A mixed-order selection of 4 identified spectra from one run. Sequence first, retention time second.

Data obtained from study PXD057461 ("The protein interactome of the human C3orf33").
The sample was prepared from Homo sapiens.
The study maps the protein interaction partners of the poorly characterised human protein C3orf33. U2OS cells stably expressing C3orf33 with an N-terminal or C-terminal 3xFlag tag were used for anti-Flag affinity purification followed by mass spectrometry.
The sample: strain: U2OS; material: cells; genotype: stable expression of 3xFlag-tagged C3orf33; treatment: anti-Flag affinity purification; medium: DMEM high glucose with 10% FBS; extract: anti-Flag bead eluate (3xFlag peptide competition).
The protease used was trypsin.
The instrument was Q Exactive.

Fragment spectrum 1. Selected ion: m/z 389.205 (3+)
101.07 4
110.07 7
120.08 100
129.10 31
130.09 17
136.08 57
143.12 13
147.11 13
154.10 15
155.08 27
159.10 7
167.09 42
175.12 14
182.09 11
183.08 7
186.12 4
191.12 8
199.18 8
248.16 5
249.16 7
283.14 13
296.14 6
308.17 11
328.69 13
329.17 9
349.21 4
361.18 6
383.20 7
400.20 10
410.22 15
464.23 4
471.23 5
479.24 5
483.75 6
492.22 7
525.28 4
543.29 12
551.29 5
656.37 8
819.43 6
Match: QAFYLH(+57.02)TTK
Estimated probability: 0.90
Next best: none close
Assignments:
| m/z | ion |
|---|---|
| 101.07 | a1 |
| 120.08 | imm. F |
| 129.10 | y1-H2O |
| 136.08 | imm. Y |
| 147.11 | y1 |
| 182.09 | b2-H2O |
| 183.08 | b2-NH3 |
| 248.16 | y2 |
| 296.14 | int H(+57.02)T |
| 308.17 | int LH(+57.02) |
| 328.69 | y5(2+) |
| 349.21 | y3 |
| 383.20 | precursor-H2O(3+) |
| 400.20 | b6-H2O(2+) |
| 410.22 | y6(2+) |
| 471.23 | int YLH(+57.02) |
| 483.75 | y7(2+) |
| 492.22 | b4-H2O |
| 525.28 | y4-H2O |
| 543.29 | y4 |
| 656.37 | y5 |
| 819.43 | y6 |
Recorded at 22.5 min

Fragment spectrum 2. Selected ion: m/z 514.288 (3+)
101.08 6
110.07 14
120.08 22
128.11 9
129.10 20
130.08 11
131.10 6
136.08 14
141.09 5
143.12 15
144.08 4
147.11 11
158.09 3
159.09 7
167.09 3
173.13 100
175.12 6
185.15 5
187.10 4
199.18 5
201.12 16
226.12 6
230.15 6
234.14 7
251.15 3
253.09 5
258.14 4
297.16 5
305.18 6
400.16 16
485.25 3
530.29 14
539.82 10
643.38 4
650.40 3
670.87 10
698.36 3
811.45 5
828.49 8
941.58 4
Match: SIFDHIK(+57.02)LPQASK
Estimated probability: 0.85
Next best: something unlisted 0.15
Assignments:
| m/z | ion |
|---|---|
| 110.07 | imm. H |
| 120.08 | imm. F |
| 129.10 | y1-H2O |
| 147.11 | y1 |
| 173.13 | a2 |
| 201.12 | b2 |
| 226.12 | int PQ |
| 234.14 | y2 |
| 251.15 | int HI |
| 253.09 | int DH |
| 297.16 | int PQA |
| 305.18 | y3 |
| 400.16 | int FDH |
| 530.29 | y5 |
| 539.82 | y9(2+) |
| 643.38 | y6 |
| 670.87 | y11(2+) |
| 828.49 | y7 |
| 941.58 | y8 |
Recorded at 41.0 min

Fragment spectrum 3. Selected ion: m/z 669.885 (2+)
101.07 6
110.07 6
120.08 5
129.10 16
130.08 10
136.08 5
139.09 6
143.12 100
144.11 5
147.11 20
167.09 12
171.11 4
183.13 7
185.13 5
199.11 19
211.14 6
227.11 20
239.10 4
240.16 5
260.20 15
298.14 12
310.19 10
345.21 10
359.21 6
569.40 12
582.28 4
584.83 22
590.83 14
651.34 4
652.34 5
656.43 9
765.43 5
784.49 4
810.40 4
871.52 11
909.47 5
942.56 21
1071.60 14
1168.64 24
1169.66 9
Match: (+57.02)-LPEASQSPLVLK
Estimated probability: 0.90
Next best: none close
Assignments:
| m/z | ion |
|---|---|
| 101.07 | imm. Q |
| 130.08 | y1-NH3 |
| 143.12 | a1 |
| 147.11 | y1 |
| 171.11 | b1 |
| 211.14 | int PL |
| 260.20 | y2 |
| 569.40 | y5 |
| 584.83 | y11(2+) |
| 656.43 | y6 |
| 784.49 | y7 |
| 871.52 | y8 |
| 942.56 | y9 |
| 1071.60 | y10 |
Recorded at 36.9 min

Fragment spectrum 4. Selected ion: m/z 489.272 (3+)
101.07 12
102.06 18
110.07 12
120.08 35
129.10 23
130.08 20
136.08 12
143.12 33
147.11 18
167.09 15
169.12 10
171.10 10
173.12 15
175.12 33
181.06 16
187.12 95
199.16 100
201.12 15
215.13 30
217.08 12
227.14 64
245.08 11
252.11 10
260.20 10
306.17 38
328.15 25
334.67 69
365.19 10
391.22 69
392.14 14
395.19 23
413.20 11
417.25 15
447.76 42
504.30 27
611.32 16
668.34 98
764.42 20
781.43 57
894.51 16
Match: EDTLLLIGH(+57.02)LER
Estimated probability: 0.90
Next best: none close
Assignments:
| m/z | ion |
|---|---|
| 102.06 | a1 |
| 110.07 | imm. H |
| 175.12 | y1 |
| 217.08 | a2 |
| 245.08 | b2 |
| 252.11 | int GH(+57.02) |
| 306.17 | y4(2+) |
| 334.67 | y5(2+) |
| 365.19 | int IGH(+57.02) |
| 391.22 | y6(2+) |
| 417.25 | y3 |
| 447.76 | y7(2+) |
| 504.30 | y8(2+) |
| 611.32 | y4 |
| 668.34 | y5 |
| 781.43 | y6 |
| 894.51 | y7 |
Recorded at 46.0 min